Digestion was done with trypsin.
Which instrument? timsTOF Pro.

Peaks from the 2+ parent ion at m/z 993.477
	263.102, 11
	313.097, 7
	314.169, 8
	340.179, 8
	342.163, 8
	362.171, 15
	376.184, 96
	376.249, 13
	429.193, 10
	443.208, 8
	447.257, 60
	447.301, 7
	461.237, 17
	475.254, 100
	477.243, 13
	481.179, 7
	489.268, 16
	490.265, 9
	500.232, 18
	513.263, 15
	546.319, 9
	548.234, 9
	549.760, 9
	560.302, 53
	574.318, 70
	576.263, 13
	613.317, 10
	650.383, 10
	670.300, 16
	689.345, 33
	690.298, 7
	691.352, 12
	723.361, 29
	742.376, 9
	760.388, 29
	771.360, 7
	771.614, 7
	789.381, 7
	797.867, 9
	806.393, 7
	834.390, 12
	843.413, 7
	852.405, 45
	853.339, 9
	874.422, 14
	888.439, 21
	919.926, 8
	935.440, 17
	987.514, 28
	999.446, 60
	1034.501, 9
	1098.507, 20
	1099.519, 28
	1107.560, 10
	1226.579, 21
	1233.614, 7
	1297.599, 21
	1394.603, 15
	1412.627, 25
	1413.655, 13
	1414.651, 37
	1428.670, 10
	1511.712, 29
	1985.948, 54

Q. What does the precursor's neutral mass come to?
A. Using (m/z − 1.00728) × 2, the mass is 1984.939 Da.

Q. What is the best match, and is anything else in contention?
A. {"LFDVVDAQVM[+15.9949]EYANDLK": "99%"}

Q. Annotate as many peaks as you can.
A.
263.102	FD internal
314.169	DVV internal
362.171	FDV internal
376.184	b3
429.193	DVVD internal
447.257	a4
461.237	FDVV internal
475.254	b4
489.268	y4
500.232	y8(2+)
549.760	y9(2+)
560.302	y5
574.318	b5
689.345	b6
723.361	y6
742.376	b7-H2O
760.388	b7
834.390	y7-H2O
852.405	y7
888.439	b8
935.440	y8-CH4SO
987.514	b9
999.446	y8
1098.507	y9
1226.579	y10
1233.614	y11-CH4SO
1297.599	y11
1394.603	y12-H2O
1412.627	y12
1511.712	y13
1985.948	p

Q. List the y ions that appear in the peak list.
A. y4, y5, y6, y7, y8, y9, y10, y11, y12 and y13.

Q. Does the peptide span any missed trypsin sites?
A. No missed cleavages.